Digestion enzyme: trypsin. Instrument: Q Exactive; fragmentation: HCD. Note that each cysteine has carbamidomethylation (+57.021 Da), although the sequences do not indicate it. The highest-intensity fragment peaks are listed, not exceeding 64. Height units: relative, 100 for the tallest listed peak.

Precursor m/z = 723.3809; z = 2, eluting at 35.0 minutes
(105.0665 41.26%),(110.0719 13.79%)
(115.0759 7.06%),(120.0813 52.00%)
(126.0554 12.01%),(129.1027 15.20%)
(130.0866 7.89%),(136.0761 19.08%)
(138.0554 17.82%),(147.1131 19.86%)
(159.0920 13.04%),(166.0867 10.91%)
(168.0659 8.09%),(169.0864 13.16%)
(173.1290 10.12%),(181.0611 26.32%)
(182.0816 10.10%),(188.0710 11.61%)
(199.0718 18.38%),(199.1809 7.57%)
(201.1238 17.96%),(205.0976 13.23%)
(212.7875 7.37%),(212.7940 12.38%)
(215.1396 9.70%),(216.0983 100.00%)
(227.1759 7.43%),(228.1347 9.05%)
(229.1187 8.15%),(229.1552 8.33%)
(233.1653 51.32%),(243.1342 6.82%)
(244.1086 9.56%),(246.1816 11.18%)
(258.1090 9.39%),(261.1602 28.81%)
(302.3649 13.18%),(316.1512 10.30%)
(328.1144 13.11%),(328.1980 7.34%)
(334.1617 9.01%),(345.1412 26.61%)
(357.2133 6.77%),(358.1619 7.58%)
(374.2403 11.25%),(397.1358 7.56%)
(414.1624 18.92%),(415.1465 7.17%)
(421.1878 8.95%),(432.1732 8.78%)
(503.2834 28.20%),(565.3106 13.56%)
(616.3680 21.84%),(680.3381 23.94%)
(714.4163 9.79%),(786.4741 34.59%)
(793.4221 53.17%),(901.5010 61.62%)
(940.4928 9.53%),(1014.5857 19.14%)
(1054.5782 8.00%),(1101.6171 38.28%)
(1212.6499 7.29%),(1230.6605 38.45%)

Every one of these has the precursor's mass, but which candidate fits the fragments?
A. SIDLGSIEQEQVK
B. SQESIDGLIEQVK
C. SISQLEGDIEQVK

Pick B, SQESIDGLIEQVK. Count the b and y ions that match: 6 for A, 13 for B and 6 for C.

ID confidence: 0.99
Interpreted peaks:
- y1-H2O, 129.1027
- y1-NH3, 130.0866
- y1, 147.1131
- int(SI-CO), 173.1290
- b2-NH3, 199.0718
- int(LI-CO), 199.1809
- int(SI), 201.1238
- int(IE-CO), 215.1396
- b2, 216.0983
- int(LI), 227.1759
- int(QV), 228.1347
- int(ID), 229.1187
- y2-NH3, 229.1552
- int(IE), 243.1342
- y2, 246.1816
- int(QE), 258.1090
- int(SID), 316.1512
- b3-NH3, 328.1144
- b3, 345.1412
- y3-NH3, 357.2133
- y3, 374.2403
- b4-H2O, 414.1624
- b4-NH3, 415.1465
- b4, 432.1732
- y4, 503.2834
- y5, 616.3680
- y7, 786.4741
- y8, 901.5010
- y9, 1014.5857
- y10, 1101.6171
- y11-H2O, 1212.6499
- y11, 1230.6605